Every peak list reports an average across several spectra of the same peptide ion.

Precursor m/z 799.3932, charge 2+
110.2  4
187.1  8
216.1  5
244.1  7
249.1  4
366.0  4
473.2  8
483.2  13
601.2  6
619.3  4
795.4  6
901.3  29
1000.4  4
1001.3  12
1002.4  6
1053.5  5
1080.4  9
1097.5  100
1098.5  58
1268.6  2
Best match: GEGSAVPVPWTPGMGR, probability 0.90
Modified residues: none
Order not shown by the fragments: G1-E2, S4-V6, P9-R16
Ions assigned:
m/z 901.3: y(8)
m/z 1000.4: y(9) +V
m/z 1097.5: y(10) +P
m/z 187.1: b(2) +GE
m/z 244.1: b(3) +G
m/z 601.2: y(6)-NH3
m/z 1080.4: y(10)-NH3
m/z 483.2: b(6)-H2O
m/z 216.1: a(3)
m/z 473.2: a(6)
m/z 1053.5: a(11)
m/z 1098.5: y(10) isotope

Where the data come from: Species of origin: Zea mays. Fragmentation method: HCD. Low-resolution MS/MS; allow 0.5 m/z on fragment masses.